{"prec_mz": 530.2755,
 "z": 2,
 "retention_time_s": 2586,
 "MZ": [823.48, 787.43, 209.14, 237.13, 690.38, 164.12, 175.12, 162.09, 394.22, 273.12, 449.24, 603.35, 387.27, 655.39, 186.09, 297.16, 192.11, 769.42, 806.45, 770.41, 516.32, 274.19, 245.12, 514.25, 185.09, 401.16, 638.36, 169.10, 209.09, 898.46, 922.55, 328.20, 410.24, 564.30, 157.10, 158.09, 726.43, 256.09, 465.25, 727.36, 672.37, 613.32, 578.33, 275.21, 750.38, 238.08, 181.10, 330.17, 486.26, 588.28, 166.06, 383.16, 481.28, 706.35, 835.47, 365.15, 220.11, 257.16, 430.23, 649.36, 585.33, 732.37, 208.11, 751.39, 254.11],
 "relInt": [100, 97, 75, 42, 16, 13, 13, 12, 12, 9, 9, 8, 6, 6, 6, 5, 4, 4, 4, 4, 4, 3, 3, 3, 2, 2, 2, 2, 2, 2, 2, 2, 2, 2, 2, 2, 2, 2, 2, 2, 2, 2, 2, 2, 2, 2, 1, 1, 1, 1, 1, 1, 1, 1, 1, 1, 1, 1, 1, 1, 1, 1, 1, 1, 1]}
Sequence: SGQPSSELVR
Assignment confidence: very strong
Other possibilities: -
Mods: none
Monoisotopic mass: 1058.5356 Da
Precursor mass error: +0.8 ppm
Protein match: Phosphoglucosamine mutase (glmM, Q5LTP9)
Protein positions: 356-365
Protein's organism: Ruegeria pomeroyi
Precursor neutral mass: 1058.536 Da
Assigned peaks: y1-NH3 at 158.09, y1 at 175.12, a3 at 245.12, b3-NH3 at 256.09, y2-NH3 at 257.16, b3 at 273.12, y2 at 274.19, int SEL at 330.17, y3 at 387.27, y7²⁺ at 394.22, int PSSE at 401.16, y8-H2O²⁺ at 449.24, int PSSEL at 514.25, y4 at 516.32, y5-H2O at 585.33, y5 at 603.35, int PSSELV at 613.32, y6-H2O at 672.37, y6 at 690.38, y7-H2O at 769.42, y7-NH3 at 770.41, y7 at 787.43, y8-NH3 at 898.46
Probably co-isolated: HVPAPAQIAR, charge 2, m/z 530.31; its peaks: b2 at 237.13, y6 at 655.39, y7 at 726.43, y8 at 823.48, y9 at 922.55

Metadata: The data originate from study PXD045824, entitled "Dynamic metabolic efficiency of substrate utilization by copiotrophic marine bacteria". Organisms in this study: Alteromonas macleodii and Ruegeria pomeroyi DSS-3. Conditions of this sample: strain: DSS-3; material: cells; medium: acetate. The peptides result from digestion with trypsin. The data come from Orbitrap Fusion.